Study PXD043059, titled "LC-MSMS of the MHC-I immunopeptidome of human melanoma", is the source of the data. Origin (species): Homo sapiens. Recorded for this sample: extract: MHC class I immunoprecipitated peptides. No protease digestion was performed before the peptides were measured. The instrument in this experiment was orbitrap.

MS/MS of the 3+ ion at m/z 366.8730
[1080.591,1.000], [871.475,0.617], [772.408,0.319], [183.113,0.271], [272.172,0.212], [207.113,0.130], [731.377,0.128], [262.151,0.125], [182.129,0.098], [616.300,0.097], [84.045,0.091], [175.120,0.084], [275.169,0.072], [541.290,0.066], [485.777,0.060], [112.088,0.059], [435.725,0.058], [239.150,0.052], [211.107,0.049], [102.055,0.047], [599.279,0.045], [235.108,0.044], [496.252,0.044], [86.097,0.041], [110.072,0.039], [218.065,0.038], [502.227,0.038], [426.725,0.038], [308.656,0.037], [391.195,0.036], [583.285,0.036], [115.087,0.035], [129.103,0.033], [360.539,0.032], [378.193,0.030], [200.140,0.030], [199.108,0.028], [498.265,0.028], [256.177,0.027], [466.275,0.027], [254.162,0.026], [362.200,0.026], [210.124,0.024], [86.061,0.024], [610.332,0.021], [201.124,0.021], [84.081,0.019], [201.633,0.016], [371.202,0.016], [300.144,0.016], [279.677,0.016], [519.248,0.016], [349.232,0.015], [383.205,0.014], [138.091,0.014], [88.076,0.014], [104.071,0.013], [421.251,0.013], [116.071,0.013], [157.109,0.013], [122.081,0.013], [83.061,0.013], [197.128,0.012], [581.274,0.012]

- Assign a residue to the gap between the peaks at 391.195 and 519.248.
  Measured gap 128.053 versus residue mass 128.059: a match to glutamine (Q).

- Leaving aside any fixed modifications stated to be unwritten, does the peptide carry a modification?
  No, nothing to report.

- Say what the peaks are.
  175.120 = y1 +R, 262.151 = y2 +S, 391.195 = y3 +E, 519.248 = y4 +Q, 616.300 = y5 +P, 308.656 = y5++, 772.408 = y6 +R, 871.475 = y7 +V, 485.777 = y8++ +V, 157.109 = y1-H2O, 502.227 = y4-NH3, 599.279 = y5-NH3, 300.144 = y5-NH3++, 378.193 = y6-NH3++, 210.124 = b2-H2O, 211.107 = b2-NH3, 466.275 = b4-NH3, 200.140 = a2, 84.045 = Imm-E-H2O, 102.055 = Imm-E, 112.088 = Imm-R-NH3

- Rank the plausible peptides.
  QVVRPQESR, near certain, 99%

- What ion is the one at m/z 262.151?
  m/z 262.151 = y2; the last 2 residues (SR), charge 1+.